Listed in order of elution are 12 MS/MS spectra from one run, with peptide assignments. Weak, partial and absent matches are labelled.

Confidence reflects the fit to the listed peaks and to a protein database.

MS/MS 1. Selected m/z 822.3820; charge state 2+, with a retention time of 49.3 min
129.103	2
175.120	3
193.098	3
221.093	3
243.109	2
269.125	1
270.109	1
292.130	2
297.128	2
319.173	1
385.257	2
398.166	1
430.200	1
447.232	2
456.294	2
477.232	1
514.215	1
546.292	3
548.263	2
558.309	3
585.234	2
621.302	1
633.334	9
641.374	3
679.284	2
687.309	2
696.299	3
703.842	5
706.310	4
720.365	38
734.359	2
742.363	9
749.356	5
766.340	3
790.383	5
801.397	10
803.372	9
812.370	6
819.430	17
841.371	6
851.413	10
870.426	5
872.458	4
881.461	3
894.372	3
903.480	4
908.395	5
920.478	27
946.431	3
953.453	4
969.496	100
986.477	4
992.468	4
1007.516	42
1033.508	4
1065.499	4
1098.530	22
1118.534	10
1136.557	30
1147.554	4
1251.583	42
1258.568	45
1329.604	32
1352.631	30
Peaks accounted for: y1 = 175.120, y3 = 385.257, y4 = 456.294, y6 = 641.374, y7 = 801.397, y9 = 969.496, y10 = 1098.530, y11 = 1258.568, y12 = 1329.604, b3 = 243.109
Peptide: GQGAAC(cam)EPAC(cam)GQAPLR picked at isotope +1
Reliability: secure, 99%
Precursor neutral mass: 1642.749 Da (M+1 peak)

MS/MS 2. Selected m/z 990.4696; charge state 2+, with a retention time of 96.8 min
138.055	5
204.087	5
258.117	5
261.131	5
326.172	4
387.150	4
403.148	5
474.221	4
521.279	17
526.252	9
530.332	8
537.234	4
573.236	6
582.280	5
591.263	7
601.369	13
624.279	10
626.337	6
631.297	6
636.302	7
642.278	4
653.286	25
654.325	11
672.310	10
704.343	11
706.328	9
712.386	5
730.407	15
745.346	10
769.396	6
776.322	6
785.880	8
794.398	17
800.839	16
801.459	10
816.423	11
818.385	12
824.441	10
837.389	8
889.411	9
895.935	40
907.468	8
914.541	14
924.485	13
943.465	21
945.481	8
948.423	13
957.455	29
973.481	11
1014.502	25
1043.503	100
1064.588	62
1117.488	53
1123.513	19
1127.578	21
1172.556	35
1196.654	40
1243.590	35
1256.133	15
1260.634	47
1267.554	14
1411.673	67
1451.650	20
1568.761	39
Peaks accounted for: y5 = 530.332, y6 = 601.369, y7 = 730.407, y8 = 801.459, y9 = 914.541, b4 = 403.148, y7-H2O = 712.386
Peptide: GEDTSTQ(deam)AQM(ox)LAEAGNVLK
Reliability: outside chance, 35%
Alternative assignments: GEDTSTQAQ(deam)M(ox)LAEAGNVLK - outside chance, 25%; GEDTSTQAQM(ox)LAEAGNVLK picked at isotope +1 - outside chance, 10%; none of these - outside chance, 30%
A deamidated peptide is hard to tell from a heavier isotope of the unmodified one.
Precursor neutral mass: 1978.925 Da

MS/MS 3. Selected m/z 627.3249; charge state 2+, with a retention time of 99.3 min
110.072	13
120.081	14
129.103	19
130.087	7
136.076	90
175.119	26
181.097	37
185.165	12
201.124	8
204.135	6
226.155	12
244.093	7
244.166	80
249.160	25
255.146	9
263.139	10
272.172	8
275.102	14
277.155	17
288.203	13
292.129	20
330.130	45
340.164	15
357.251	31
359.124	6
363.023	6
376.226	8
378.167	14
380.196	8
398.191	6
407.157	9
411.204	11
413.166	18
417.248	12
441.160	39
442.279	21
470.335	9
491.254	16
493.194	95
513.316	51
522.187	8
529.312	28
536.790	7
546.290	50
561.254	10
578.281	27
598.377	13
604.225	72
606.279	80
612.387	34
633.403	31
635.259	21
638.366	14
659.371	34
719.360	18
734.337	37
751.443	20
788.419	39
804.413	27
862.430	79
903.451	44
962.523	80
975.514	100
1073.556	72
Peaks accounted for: y2 = 244.166, y3 = 357.251, y4 = 470.335, y5 = 633.403, y8 = 962.523, b2 = 292.129, b3 = 407.157, b4 = 522.187, y1-H2O = 129.103, y1-NH3 = 130.087, y2-H2O = 226.155, y9-NH3 = 1073.556, y9-H2O(2+) = 536.790, b2-NH3 = 275.102, b5-NH3 = 604.225, int. N(deam)DV = 330.130, int. QN(deam)D = 359.124, int. VYL = 376.226, int. DVY = 378.167, int. DVYL = 491.254, int. N(deam)DVY = 493.194, immonium Y = 136.076
Peptide: YQN(deam)DVYLLPK
Reliability: secure, 99%
Mass error: +1.0 ppm; Precursor neutral mass: 1252.635 Da

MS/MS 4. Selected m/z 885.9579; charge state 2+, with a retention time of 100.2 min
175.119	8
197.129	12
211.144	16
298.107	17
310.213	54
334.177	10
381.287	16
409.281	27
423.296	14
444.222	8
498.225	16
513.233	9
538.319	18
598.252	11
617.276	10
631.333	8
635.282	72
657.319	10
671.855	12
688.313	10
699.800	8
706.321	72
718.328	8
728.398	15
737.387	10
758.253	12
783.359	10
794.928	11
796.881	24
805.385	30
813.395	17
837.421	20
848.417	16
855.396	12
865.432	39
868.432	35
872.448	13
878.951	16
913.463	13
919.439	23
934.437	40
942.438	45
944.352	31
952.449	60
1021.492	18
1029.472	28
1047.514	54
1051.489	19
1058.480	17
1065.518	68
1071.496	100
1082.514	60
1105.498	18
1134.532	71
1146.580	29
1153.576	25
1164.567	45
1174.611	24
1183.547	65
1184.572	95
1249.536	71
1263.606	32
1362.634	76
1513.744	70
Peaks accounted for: y2 = 298.107, y4 = 498.225, y5 = 635.282, y6 = 706.321, y7 = 805.385, y8 = 919.439, y10 = 1134.532, y11 = 1249.536, y12 = 1362.634, b2 = 197.129, b3 = 310.213, b4 = 409.281, y5-H2O = 617.276, y6-H2O = 688.313, y9-H2O = 1029.472, b13-H2O(2+) = 671.855, b14-H2O(2+) = 728.398, a4 = 381.287, int. PLVL = 423.296
Peptide: VPLVLDSQNVAHSIC(triox)K
Reliability: probable, 85%
Alternative assignments: none of these - outside chance, 15%
Mass error: +1.7 ppm; Precursor neutral mass: 1769.901 Da

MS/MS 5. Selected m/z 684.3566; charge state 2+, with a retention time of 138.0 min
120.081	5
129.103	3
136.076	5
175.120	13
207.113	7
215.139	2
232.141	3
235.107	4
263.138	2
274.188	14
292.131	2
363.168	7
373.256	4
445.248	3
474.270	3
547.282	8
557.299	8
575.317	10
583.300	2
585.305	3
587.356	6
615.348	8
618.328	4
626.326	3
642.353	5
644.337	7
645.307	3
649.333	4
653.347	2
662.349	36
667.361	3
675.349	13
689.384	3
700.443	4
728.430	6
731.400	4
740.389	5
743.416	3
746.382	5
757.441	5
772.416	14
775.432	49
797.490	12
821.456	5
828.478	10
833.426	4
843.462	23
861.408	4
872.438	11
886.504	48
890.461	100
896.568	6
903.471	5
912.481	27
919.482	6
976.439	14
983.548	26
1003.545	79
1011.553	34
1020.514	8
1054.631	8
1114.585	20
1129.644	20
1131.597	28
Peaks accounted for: y1 = 175.120, y2 = 232.141, y4 = 474.270, y5 = 575.317, y6 = 662.349, y7 = 775.432, y8 = 890.461, y9 = 1003.545, y10 = 1131.597, b2 = 235.107, b3 = 363.168, y5-H2O = 557.299, y6-H2O = 644.337, y10-NH3 = 1114.585, a2 = 207.113, int. TL = 215.139, int. YQ = 292.131, immonium Y = 136.076
Peptide: AYQIDLSTLEGR picked at isotope +2
Reliability: secure, 99%
Precursor neutral mass: 1366.699 Da (M+2 peak)

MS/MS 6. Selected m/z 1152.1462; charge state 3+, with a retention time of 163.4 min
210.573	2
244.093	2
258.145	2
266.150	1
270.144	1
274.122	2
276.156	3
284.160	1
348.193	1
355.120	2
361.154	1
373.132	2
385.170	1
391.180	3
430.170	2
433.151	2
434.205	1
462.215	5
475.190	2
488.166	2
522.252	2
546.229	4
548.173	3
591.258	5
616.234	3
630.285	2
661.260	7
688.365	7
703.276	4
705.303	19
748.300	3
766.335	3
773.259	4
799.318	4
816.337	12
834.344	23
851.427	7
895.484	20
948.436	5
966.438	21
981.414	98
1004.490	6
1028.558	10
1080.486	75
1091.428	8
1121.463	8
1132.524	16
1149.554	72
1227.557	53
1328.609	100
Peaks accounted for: y2 = 276.156, y3 = 391.180, y4 = 462.215, y5 = 591.258, y6 = 705.303, y7 = 834.344, y8 = 981.414, y9 = 1080.486, y10 = 1227.557, y11 = 1328.609, b2 = 274.122, b3 = 361.154, b4 = 475.190, b5 = 546.229, b6 = 661.260, b7 = 748.300, y2-H2O = 258.145, y7-H2O = 816.337, b10-NH3 = 1091.428, int. NE = 244.093, int. VTF = 348.193, int. NEE = 373.132, int. C(cam)SNA = 433.151
Peptide: LC(cam)SNADSC(cam)SIQNEEDSDTVTFVFENEADEK picked at isotope +1
Reliability: uncertain, 60%
Alternative assignments: LC(cam)SNADSC(cam)SIQN(deam)EEDSDTVTFVFENEADEK - outside chance, 30%; LC(cam)SNADSC(cam)SIQ(deam)NEEDSDTVTFVFENEADEK - outside chance, 10%
A deamidated peptide is hard to tell from a heavier isotope of the unmodified one.
Precursor neutral mass: 3453.417 Da (M+1 peak)

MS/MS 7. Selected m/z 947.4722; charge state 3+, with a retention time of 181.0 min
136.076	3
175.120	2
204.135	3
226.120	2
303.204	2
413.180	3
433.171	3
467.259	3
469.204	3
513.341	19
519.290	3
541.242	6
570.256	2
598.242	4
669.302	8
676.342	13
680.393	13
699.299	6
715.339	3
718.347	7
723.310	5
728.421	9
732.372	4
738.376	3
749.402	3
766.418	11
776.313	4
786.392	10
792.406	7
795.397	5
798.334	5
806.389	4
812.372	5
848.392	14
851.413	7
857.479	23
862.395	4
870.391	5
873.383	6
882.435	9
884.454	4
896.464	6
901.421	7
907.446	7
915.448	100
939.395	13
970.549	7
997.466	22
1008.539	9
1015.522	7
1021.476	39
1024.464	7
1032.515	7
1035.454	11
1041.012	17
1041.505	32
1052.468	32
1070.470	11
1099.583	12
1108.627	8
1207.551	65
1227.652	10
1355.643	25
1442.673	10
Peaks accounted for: y2 = 204.135, y3 = 303.204, y5 = 513.341, y7 = 728.421, y8 = 857.479, y9 = 970.549, y10 = 1099.583, y11 = 1227.652, y15(2+) = 884.454, b5 = 570.256, b6 = 699.299, b10 = 1070.470, y18-H2O(2+) = 1032.515, b9-H2O = 939.395, b10-H2O = 1052.468, int. PEW = 413.180, int. PQEN = 469.204, int. PEWQ = 541.242, int. PEWQQ = 669.302
Peptide: TPQENEGNSLPEWQQEIESQPLVGK picked at isotope +3
Reliability: probable, 90%
Precursor neutral mass: 2839.395 Da (M+3 peak)

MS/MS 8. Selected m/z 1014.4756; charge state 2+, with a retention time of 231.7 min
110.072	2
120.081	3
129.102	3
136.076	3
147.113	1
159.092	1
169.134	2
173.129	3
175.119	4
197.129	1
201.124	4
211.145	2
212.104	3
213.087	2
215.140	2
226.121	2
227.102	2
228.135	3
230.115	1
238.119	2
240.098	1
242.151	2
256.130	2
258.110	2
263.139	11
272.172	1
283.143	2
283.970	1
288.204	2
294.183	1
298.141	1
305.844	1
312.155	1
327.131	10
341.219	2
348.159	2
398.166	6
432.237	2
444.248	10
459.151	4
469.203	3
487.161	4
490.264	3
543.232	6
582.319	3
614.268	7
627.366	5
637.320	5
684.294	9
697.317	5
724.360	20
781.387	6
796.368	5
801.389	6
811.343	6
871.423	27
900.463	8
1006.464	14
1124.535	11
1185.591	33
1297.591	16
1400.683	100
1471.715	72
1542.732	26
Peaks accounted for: y1 = 175.119, y4 = 490.264, y5 = 637.320, y6 = 724.360, y7 = 871.423, y10 = 1185.591, y12 = 1400.683, y13 = 1471.715, y14 = 1542.732, b3 = 256.130, b3-H2O = 238.119, a3 = 228.135, int. SL-CO = 173.129, int. SL = 201.124, int. PN = 212.104, int. AAS = 230.115, int. DAA = 258.110, int. PND = 327.131, int. PNDA = 398.166, int. PNDAA = 469.203, immonium F = 120.081
Peptide: ASPNDAASQNSLFSFLSDR picked at isotope +1
Reliability: uncertain, 55%
Alternative assignments: ASPN(deam)DAASQNSLFSFLSDR - uncertain, 40%
A deamidated peptide is hard to tell from a heavier isotope of the unmodified one.
Precursor neutral mass: 2026.937 Da (M+1 peak)

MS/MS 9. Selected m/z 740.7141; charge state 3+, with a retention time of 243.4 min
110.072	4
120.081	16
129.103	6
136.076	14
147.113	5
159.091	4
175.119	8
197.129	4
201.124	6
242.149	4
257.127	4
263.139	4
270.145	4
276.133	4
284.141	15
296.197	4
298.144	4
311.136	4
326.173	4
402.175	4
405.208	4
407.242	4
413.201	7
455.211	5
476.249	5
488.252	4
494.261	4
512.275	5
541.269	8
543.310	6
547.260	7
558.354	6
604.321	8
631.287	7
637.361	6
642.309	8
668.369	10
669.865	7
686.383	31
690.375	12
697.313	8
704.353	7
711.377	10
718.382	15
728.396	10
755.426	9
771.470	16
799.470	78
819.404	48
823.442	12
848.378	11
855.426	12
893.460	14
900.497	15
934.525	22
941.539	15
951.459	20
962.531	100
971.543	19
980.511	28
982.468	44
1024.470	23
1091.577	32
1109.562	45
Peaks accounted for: y1 = 147.113, y6 = 690.375, y7 = 819.404, y8 = 982.468, b6 = 686.383, b7 = 799.470, b8 = 962.531, y1-H2O = 129.103, y2-NH3 = 201.124, y5-H2O = 543.310, y9-NH3(2+) = 547.260, b6-H2O = 668.369, b9-H2O = 1091.577, a7 = 771.470, int. FQ = 276.133, immonium F = 120.081, immonium Y = 136.076
Peptide: RLDLTSLYFQYEEETLAK picked at isotope +1
Reliability: probable, 90%
Precursor neutral mass: 2219.120 Da (M+1 peak)

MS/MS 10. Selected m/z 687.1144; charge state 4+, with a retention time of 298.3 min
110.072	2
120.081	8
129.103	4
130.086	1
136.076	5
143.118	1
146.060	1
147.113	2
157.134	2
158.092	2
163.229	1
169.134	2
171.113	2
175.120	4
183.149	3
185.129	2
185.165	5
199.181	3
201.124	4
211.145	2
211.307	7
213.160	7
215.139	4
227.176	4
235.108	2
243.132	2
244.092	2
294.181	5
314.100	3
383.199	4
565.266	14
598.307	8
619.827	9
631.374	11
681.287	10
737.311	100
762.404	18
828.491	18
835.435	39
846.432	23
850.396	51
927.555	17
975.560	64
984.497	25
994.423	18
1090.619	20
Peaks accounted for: y1 = 147.113, y4 = 565.266, y6 = 737.311, y7 = 850.396, b2 = 235.108, b4(2+) = 243.132, b15(2+) = 835.435, y1-H2O = 129.103, y1-NH3 = 130.086, b14-NH3(2+) = 762.404, int. VA-CO = 143.118, int. VA = 171.113, int. LL-CO = 199.181, int. SL = 201.124, int. LT = 215.139, int. LL = 227.176, int. GDA = 244.092, immonium H = 110.072, immonium F = 120.081
Peptide: FSLHLM(ox)KPVADLTAELLIGDAW(diox)EK
Reliability: outside chance, 35%
Alternative assignments: none of these - favoured, 65%
Precursor neutral mass: 2744.428 Da

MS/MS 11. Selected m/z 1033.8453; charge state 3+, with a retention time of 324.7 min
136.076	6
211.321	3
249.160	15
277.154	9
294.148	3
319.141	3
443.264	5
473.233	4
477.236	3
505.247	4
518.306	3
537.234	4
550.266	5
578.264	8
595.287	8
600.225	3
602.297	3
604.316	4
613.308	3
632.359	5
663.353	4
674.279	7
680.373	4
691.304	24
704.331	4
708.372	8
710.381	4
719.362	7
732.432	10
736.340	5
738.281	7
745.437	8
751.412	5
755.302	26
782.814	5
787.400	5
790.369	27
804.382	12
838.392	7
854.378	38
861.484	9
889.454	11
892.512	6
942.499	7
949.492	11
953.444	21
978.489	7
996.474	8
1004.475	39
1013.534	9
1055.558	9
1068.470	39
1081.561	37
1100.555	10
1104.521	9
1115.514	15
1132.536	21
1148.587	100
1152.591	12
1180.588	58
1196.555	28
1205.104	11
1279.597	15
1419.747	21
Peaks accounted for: y2 = 294.148, y4 = 537.234, y5 = 755.302, y6 = 854.378, y7 = 953.444, y8 = 1068.470, b2 = 277.154, b5 = 595.287, b6 = 708.372, b9 = 1055.558, y4-CH4SO = 473.233, y5-CH4SO = 691.304, y5-NH3 = 738.281, y6-CH4SO = 790.369, y8-CH4SO = 1004.475, y10-CH4SO = 1279.597, b5-NH3 = 578.264, a2 = 249.160, a6 = 680.373, int. FGN = 319.141, int. PLHLG = 518.306, immonium Y = 136.076
Peptide: LYFGNLPLHLGLTESTFQDVVW(diox)NEM(ox)K
Reliability: outside chance, 35%
Alternative assignments: none of these - favoured, 65%
Precursor neutral mass: 3098.514 Da

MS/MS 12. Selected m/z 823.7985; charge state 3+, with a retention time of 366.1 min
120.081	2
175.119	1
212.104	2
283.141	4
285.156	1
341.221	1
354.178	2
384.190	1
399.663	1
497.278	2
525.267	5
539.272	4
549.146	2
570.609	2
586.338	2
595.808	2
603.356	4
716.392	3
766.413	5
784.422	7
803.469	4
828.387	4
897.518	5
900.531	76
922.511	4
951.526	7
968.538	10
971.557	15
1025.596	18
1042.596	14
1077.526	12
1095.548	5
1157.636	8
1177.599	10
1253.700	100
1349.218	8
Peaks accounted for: y1 = 175.119, y5 = 603.356, y7 = 803.469, y8 = 900.531, y9 = 971.557, y10 = 1042.596, y12 = 1253.700, b4 = 384.190, b5 = 497.278, b8 = 784.422, b9 = 897.518, b10 = 968.538, y5-NH3 = 586.338, y10-NH3 = 1025.596, b8-H2O = 766.413, b10-NH3 = 951.526, int. PN = 212.104, int. PQG = 283.141, int. PNAA = 354.178, immonium F = 120.081
Peptide: TPQGLSSLLAFVPNAAPLSPALFR picked at isotope +2
Reliability: secure, 99%
Precursor neutral mass: 2468.374 Da (M+2 peak)

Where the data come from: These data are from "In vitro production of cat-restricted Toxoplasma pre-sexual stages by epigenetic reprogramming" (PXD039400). Species listed for the study: Homo sapiens and Toxoplasma gondii RH. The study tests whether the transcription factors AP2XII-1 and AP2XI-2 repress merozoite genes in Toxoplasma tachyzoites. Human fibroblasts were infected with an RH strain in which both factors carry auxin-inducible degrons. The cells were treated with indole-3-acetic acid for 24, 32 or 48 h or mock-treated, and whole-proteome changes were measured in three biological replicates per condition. Proteolysis was carried out with trypsin. Measured on Q Exactive HF.